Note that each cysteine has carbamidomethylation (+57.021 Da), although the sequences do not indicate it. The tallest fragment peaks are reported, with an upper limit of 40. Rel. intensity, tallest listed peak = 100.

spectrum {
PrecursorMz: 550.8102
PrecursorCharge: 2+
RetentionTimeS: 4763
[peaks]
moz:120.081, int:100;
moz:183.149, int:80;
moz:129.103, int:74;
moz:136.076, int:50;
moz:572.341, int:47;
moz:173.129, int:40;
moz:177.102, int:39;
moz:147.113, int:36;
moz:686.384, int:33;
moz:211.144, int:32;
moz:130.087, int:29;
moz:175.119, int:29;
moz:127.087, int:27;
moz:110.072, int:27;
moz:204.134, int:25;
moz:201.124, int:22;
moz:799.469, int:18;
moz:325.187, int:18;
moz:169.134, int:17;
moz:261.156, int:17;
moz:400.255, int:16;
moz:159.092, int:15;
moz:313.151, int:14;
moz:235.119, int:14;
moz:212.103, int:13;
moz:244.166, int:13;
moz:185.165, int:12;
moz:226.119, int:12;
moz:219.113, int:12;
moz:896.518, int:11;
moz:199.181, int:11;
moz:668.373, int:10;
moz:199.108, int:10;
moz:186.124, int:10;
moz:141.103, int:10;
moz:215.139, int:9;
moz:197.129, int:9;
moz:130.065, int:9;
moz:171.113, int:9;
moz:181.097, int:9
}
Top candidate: GFPINPNTLK (99%)
Mods: none
Formula: C51H81N13O14
Intensity explained: 44%
Bonds covered: 5 of 9
Identified fragments:
F immonium 120.081
y1-H2O 129.103
y5 572.341
a2 177.102
y1 147.113
y6 686.384
y1-NH3 130.087
y7 799.469
internal PIN 325.187
internal PNT 313.151
y8 896.518
y6-H2O 668.373

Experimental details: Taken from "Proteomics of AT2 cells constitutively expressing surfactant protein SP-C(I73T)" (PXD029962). The sample originates from Mus musculus. AT2 cells isolated, proteins extracted by MPLEx, reduced, alkylated, trypsin digested, C18 desalted; nanoLC (70 cm C18) on Q Exactive HF-X, data-dependent HCD, label-free. Conditions of this sample: strain: C57BL/6J; material: isolated lung alveolar type 2 cells; genotype: Sftpc I73T knock-in (I73T/CreERT). Protein digestion was performed with trypsin. Method used for fragmentation: HCD.